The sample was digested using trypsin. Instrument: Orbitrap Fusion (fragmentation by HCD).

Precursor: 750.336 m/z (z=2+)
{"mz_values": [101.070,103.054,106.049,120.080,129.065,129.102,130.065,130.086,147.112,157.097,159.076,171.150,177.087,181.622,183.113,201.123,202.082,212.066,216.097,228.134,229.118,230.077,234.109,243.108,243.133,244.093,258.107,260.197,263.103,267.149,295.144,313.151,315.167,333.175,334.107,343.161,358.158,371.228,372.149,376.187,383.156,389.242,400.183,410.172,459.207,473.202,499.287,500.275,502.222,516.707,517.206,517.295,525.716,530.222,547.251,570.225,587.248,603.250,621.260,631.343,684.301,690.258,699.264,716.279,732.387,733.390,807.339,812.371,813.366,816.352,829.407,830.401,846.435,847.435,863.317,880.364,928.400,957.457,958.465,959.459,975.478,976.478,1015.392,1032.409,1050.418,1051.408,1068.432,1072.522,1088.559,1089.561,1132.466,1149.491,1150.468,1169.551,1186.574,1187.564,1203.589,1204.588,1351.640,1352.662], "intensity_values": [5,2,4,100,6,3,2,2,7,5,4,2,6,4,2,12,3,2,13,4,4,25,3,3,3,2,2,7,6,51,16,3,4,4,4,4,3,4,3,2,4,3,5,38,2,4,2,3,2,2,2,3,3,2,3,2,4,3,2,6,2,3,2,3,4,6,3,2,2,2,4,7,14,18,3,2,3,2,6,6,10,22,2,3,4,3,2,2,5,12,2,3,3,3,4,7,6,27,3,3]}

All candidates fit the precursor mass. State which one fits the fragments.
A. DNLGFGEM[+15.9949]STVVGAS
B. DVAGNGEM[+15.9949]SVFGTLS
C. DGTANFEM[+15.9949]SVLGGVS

Answer: A
Matched b and y ions by option: 9 for A, 2 for B and 2 for C.

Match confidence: 0.95
Fragment assignments:
y1+ 106.049
y2+ 177.087
y3+ 234.109
y4+ 333.175
b2+ 230.077
b3+ 343.161
b4+ 400.183
b5+ 547.251
b10+ 1068.432
y2-H2O+ 159.076
y3-H2O+ 216.097
b2-H2O+ 212.066
b4-NH3+ 383.156
b5-NH3+ 530.222
b6-NH3+ 587.248
b7-NH3+ 716.279
b8-CH4SO+ 816.352
b8-NH3+ 863.317
b10-H2O+ 1050.418
b10-NH3+ 1051.408
b11-H2O+ 1149.491
b11-NH3+ 1150.468
a2+ 202.082
a3+ 315.167
internal VGA 228.134
internal GEM[+15.9949] 334.107
immonium F 120.080